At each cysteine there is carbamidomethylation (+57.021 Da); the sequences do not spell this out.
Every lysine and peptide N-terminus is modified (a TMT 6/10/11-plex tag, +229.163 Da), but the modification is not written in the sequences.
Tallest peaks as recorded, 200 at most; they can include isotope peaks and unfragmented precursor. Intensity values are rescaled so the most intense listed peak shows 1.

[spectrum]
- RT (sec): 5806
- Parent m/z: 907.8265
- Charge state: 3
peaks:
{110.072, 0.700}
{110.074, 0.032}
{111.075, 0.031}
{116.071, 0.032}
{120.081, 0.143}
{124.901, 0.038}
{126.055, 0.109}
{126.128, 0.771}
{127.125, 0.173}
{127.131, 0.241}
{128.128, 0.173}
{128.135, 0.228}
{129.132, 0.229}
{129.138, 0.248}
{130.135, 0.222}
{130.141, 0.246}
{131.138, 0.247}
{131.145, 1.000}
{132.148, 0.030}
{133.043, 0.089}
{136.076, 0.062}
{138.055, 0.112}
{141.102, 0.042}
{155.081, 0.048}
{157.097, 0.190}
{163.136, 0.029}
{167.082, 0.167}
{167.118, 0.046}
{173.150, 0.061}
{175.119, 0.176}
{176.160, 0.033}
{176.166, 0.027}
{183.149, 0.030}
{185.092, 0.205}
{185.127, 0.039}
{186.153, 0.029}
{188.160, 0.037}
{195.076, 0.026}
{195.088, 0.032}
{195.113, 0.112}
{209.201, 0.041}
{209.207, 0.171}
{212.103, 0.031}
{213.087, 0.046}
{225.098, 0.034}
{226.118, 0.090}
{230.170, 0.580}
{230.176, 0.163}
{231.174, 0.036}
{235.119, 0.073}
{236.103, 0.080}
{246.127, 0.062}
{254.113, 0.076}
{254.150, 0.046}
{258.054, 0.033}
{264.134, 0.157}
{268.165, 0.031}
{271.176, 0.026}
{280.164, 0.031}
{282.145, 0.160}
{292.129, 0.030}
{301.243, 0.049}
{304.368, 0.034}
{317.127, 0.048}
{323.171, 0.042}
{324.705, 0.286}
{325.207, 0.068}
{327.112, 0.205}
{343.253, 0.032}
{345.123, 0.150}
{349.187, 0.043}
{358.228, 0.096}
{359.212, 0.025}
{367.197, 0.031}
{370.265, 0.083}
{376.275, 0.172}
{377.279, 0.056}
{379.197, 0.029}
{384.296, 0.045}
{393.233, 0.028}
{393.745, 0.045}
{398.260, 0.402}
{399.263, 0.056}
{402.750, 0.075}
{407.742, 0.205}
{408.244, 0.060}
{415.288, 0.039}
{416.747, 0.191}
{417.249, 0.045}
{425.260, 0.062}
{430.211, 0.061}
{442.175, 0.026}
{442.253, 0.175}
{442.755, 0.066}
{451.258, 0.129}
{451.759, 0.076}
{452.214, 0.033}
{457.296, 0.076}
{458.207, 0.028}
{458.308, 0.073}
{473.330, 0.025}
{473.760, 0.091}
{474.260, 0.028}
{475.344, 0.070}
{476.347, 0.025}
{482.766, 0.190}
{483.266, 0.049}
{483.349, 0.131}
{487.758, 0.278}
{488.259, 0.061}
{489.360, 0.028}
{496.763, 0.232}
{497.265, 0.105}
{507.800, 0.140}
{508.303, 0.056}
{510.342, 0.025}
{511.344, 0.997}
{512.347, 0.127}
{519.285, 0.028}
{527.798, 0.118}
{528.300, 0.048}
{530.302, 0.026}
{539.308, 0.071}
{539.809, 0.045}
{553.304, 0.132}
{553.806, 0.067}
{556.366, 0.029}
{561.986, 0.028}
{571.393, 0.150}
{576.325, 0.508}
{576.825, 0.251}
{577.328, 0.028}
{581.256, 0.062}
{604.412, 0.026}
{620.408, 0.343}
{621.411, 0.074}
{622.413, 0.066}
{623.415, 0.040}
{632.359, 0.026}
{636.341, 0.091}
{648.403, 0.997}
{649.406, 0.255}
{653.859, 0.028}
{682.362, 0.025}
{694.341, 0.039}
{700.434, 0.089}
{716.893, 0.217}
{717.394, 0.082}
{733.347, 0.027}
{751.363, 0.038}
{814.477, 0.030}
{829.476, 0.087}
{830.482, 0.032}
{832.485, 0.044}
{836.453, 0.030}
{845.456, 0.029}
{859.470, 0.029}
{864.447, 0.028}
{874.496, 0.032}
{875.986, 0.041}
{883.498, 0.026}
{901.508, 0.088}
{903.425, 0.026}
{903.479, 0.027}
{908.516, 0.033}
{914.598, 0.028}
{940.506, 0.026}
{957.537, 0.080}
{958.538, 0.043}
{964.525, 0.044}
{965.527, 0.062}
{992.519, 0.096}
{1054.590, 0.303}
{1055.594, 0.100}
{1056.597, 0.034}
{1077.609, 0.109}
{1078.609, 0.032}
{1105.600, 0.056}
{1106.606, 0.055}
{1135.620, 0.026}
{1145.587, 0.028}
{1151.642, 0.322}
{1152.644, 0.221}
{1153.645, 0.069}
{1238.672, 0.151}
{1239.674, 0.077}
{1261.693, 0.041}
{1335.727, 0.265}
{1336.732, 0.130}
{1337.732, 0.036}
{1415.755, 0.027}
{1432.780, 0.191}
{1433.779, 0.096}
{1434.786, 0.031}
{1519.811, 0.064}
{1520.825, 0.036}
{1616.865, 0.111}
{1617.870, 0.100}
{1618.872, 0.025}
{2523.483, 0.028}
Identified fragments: 131.145 reporter ion, 511.344 b3, 648.403 b4, 126.128 reporter ion, 110.072 imm H, 230.170 cleaved tag, 576.325 y10²⁺, 398.260 b2, 620.408 a4, 1151.642 y10, 1054.590 y9, 324.705 b4²⁺, 487.758 b7-H2O²⁺, 1335.727 y12, 649.406 b4+i, 576.825 y10²⁺+i, 129.138 reporter ion, 131.138 reporter ion, 130.141 reporter ion, 127.131 reporter ion, 496.763 b7²⁺, 129.132 reporter ion, 128.135 reporter ion, 130.135 reporter ion, 1152.644 y10+i, 716.893 y13²⁺, 185.092 int. PS, 327.112 int. PSC-H2O, 407.742 b6-H2O²⁺, 1432.780 y13, 416.747 b6²⁺, 157.097 int. PS-CO, 175.119 y1, 128.128 reporter ion, 127.125 reporter ion, 167.082 int. PS-H2O, 282.145 int. PSP, 264.134 int. PSP-H2O, 1238.672 y11, 571.393 y5, 345.123 int. PSC, 553.304 b8²⁺, 483.349 a3, 1336.732 y12+i, 512.347 b3+i, 527.798 y9²⁺, 195.113 int. PP, 1616.865 y15, 1077.609 a8, 497.265 b7²⁺+i, 1055.594 y9+i, 1617.870 y15+i, 992.519 b7, 1433.779 y13+i, 636.341 b10-H2O²⁺, 226.118 int. PQ, 700.434 y6, 133.043 imm C(cam), 829.476 y7, 370.265 a2, 717.394 y13²⁺+i, 957.537 y8, 1239.674 y11+i, 621.411 a4+i, 458.308 y4, 235.119 int. HP, 1153.645 y10+2i, 325.207 b4²⁺+i, 553.806 b8²⁺+i, 1519.811 y14, 581.256 int. PPQEE, 488.259 b7-H2O²⁺+i, 408.244 b6-H2O²⁺+i, 399.263 b2+i, 1105.600 b8, 1106.606 b8+i, 528.300 y9²⁺+i, 167.118 int. PP-CO, 417.249 b6²⁺+i, 964.525 a7, 832.485 b6, 958.538 y8+i, 323.171 int. PPQ, 185.127 int. AI, 694.341 int. PPQEEI, 1520.825 y14+i, 1337.732 y12+2i, 231.174 cleaved tag+i, 1056.597 y9+2i, 452.214 int. PPQE, 1078.609 a8+i, 830.482 y7+i, 1434.786 y13+2i, 111.075 imm H+i, 132.148 reporter ion+i, 814.477 b6-H2O, 379.197 int. PSPP, 577.328 y10²⁺+2i, 458.207 int. PSCL, 519.285 y9-NH3²⁺, 1415.755 y13-NH3, 271.176 y2-NH3, 940.506 y8-NH3, 1618.872 y15+2i
Best match: PAIHPSCLPSPPSPPQEEIGLIR (prob. 0.99)
Modifications: only the fixed ones
Cleavages seen: 18 of 22
From protein: Large ribosomal subunit protein uL10m (MRPL10, Q7Z7H8)
Protein positions: 58-80
Taxon: Homo sapiens
Measured neutral mass: 2720.458 Da
Stretches of unproven order: P1-A2, P5-S6, G20-I22

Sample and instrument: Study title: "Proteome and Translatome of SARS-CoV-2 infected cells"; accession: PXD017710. The analysed material came from Homo sapiens. Conditions of this sample: run type: fraction series; material: cells; fraction: 7. The digestion used trypsin. Mass spectrometer: Q Exactive HF. Fragmentation method: HCD.